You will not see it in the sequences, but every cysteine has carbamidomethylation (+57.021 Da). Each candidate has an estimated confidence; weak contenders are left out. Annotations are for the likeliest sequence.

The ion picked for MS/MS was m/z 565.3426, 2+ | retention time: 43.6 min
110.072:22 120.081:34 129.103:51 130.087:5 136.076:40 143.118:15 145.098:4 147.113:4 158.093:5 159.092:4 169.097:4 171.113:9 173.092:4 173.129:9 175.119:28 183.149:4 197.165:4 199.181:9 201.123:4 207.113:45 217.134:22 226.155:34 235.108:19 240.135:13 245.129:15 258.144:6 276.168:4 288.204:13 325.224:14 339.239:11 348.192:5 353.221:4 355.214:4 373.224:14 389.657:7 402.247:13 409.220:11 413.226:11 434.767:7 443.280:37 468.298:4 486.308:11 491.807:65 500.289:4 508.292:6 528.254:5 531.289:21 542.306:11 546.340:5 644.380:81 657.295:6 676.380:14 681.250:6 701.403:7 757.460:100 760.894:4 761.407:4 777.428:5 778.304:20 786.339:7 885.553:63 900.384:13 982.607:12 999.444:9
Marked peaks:
y1 +R 175.119
y2 +L 288.204
y3 +N 402.247
y4 +E 531.289
y5 +L 644.380
y6 +I 757.460
y7 +K 885.553
y7++ 443.280
y8 +P 982.607
y8++ 491.807
b2 +FP 245.129
b3 +K 373.224
b4 +I 486.308
y1-NH3 158.093
y7-NH3++ 434.767
b3-H2O 355.214
b4-H2O 468.298
b7-NH3++ 413.226
a2 217.134
int PK 226.155
int PKI 339.239
imm(F) 120.081
First choice: FPKILENLR (0.99)
PTMs: none
Protein's organism: Homo sapiens
Order taken from the database: none

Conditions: The sample was obtained from Homo sapiens. Enzymatic digestion was performed using trypsin. Dissociation method: HCD.